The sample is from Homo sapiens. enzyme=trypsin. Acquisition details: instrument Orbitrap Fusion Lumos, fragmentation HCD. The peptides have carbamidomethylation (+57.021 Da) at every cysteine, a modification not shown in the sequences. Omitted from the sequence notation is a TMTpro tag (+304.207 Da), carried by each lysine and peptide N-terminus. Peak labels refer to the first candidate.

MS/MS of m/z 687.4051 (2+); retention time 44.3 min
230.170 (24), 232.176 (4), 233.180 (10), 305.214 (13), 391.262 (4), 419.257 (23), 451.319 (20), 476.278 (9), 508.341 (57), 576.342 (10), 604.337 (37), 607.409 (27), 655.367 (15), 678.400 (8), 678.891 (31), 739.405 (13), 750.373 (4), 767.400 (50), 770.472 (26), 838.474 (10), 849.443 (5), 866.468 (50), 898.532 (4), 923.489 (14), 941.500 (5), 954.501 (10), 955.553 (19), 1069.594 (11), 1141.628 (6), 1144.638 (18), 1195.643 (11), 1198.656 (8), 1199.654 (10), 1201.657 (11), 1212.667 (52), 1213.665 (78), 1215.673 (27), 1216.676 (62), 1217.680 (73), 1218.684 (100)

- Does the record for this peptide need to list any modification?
  The answer is no.

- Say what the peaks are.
  tag ion = 305.214, a1+ = 391.262, b1+ = 419.257, y1+ = 451.319, b2+ = 476.278, y2+ = 508.341, a3+ = 576.342, b3+ = 604.337, y3+ = 607.409, parent-H2O++ = 678.400, parent-NH3++ = 678.891, a4+ = 739.405, b4-NH3+ = 750.373, b4+ = 767.400, y4+ = 770.472, a5+ = 838.474, b5-NH3+ = 849.443, b5+ = 866.468, y5+ = 898.532, b6+ = 923.489, y6+ = 955.553

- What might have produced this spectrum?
  NGQYVGK
Certainty: 99%